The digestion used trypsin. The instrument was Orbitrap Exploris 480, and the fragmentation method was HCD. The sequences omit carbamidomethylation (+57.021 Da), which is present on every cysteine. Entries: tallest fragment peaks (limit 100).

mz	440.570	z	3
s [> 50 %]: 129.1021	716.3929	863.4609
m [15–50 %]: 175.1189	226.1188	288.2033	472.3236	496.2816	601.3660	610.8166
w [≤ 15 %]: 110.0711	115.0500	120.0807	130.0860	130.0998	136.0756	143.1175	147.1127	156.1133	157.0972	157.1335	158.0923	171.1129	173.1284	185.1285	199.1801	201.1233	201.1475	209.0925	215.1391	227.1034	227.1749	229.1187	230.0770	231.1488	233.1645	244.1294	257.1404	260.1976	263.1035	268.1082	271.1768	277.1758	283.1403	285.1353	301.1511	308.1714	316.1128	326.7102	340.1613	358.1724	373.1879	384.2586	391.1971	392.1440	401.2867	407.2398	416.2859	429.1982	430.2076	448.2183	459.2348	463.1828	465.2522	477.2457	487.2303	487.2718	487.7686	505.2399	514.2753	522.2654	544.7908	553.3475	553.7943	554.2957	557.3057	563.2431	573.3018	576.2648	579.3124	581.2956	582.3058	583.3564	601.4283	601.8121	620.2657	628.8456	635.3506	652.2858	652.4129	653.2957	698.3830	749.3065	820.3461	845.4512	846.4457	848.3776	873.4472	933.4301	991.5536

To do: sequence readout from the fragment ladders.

Charge 3+ and m/z 440.570 put the neutral mass of the precursor at 1318.688 Da.

y-ion ladder, read starting at the C-terminus, from H2O plus a proton (19.018):
y1 175.1189: +156.1011 = R
y2 288.2033: +113.0844 = L/I
y3 401.2867: +113.0834 = L/I
y4 472.3236: +71.0369 = A
y5 601.3660: +129.0424 = E
y6 716.3929: +115.0269 = D
y7 863.4609: +147.0680 = F
y8 991.5536: +128.0927 = K
Last y ion to MH+: 328.14 = unidentified residues

b series, read from the N-terminus, starting from a proton (1.007):
b? 157.0972: +156.0899 = a gap consistent with R, or G + V
b? 848.3776: +691.2804 = unidentified residues

Given the precursor mass, the b ion at 157.0972 and the y ion at 991.5536 break bonds that are 172.05 apart: a gap consistent with D + G

What the steps support is [156.0899 Da][172.05 Da]KFDEALLR; they leave the rest open. Mass does not tell L from I, so L stands for either.

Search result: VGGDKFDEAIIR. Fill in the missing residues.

- VG: calculated 156.090, observed 156.0899
- GD: calculated 172.048, observed 172.05
Calculated mass 1318.688 Da; observed 1318.688 Da.

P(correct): 99%
Peak identities: {"a2": 129.1021, "y7": 863.4609, "y6": 716.3929, "y11^2": 610.8166, "y5": 601.3660, "y1": 175.1189, "y4": 472.3236, "y8^2": 496.2816, "y2": 288.2033, "y3": 401.2867, "internal-DK": 244.1294, "Imm-F": 120.0807, "b2": 157.0972, "y11-18^2": 601.8121, "y2-17": 271.1768, "internal-GGDK": 358.1724, "y10^2": 582.3058, "internal-FDEA": 463.1828, "y5-18": 583.3564, "y1-17": 158.0923, "y8": 991.5536, "internal-II-28": 199.1801, "internal-AI-28": 157.1335, "internal-GG": 115.0500, "internal-GDKF": 448.2183, "y8-17^2": 487.7686, "y9^2 isotope": 554.2957, "internal-DEA": 316.1128, "internal-DKF": 391.1971, "y6-18": 698.3830, "internal-AI": 185.1285, "internal-GGD": 230.0770, "b8": 848.3776, "y9^2": 553.7943, "internal-DEAI": 429.1982, "internal-GDK": 301.1511, "y9-18^2": 544.7908, "y7-18": 845.4512, "internal-FD": 263.1035, "y3-17": 384.2586, "internal-FDE": 392.1440, "internal-II": 227.1749, "y3^2": 201.1475, "y8-18^2": 487.2718}
Further peaks fit a co-eluting peptide: DLVHGLVK (2+), giving y1 147.1127, b2 229.1187, y4 416.2859, b5 522.2654, y5 553.3475, b6 635.3506, y6 652.4129